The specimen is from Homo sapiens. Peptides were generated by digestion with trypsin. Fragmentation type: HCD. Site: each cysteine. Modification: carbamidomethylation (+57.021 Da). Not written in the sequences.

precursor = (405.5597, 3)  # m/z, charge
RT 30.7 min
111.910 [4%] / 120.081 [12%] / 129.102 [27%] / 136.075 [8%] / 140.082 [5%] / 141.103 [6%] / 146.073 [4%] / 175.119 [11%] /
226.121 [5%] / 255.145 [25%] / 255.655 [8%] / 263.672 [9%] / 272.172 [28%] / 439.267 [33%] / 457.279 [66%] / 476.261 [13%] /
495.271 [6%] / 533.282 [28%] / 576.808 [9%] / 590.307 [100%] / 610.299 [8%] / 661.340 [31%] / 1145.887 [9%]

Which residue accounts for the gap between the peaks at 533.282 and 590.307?
A difference of 57.025 is observed; it matches glycine (G), residue mass 57.021.

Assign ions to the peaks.
175.119: y1, 272.172: y2, 476.261: y4, 533.282: y5, 590.307: y6, 661.340: y7, 457.279: b5, 255.145: y2-NH3, 141.103: b3-H2O++, 439.267: b5-H2O, 120.081: imm(F)

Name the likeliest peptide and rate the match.
1. KAVGTPAGGGFPR (very high)

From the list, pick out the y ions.
y1, y2, y4, y5, y6 and y7.